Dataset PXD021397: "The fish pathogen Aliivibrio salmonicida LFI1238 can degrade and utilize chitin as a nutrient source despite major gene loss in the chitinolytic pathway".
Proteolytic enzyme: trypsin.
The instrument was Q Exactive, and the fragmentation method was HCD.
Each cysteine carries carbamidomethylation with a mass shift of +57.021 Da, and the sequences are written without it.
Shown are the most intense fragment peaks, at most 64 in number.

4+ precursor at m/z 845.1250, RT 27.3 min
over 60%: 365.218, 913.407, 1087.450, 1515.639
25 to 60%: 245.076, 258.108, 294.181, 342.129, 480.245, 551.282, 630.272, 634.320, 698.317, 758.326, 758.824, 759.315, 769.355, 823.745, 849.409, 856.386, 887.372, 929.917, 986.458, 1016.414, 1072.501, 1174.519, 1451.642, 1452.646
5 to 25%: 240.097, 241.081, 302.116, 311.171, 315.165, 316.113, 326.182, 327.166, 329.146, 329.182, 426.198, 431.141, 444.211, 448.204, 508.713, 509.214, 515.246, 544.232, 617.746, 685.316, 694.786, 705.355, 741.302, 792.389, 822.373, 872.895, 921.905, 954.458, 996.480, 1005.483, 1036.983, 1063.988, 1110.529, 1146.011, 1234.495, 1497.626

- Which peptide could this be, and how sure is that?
  AKDEADEQEAM[+15.9949]ATLNTKPEDGGFGSAM[+15.9949]ADAFK
Conf.: confident
Competing matches: none close

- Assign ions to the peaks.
  y2 294.18, y3 365.22, y4 480.25, y5 551.28, y6 698.32, y7 769.36, y8 856.39, y9 913.41, y12 1174.52, y15 1515.64, y15++ 758.33, y16++ 822.37, y17++ 872.90, y18++ 929.92, y19++ 986.46, y20++ 1036.98, y21++ 1072.50, y22++ 1146.01, b3 315.17, b4 444.21, b5 515.25, b6 630.27, b7 759.32, b8 887.37, b9 1016.41, b9++ 508.71, b10 1087.45, b10++ 544.23, b11 1234.50, b11++ 617.75, y6-CH4SO 634.32, y7-CH4SO 705.36, y8-CH4SO 792.39, y9-CH4SO 849.41, y9-H2O++ 448.20, y10-CH4SO 996.48, y15-CH4SO 1451.64, y15-H2O 1497.63, y19-CH4SO++ 954.46, y21-NH3++ 1063.99, b4-H2O 426.20, b7-H2O 741.30, b13-H2O++ 694.79, internal EQ-H2O 240.10, internal DE 245.08, internal EQ 258.11, internal TLN-H2O 311.17, internal DEA 316.11, internal QEA 329.15, internal TLN 329.18, internal PED 342.13, internal DEAD 431.14, b9++ isotope 509.21, y15++ isotope 758.82, y15-CH4SO isotope 1452.65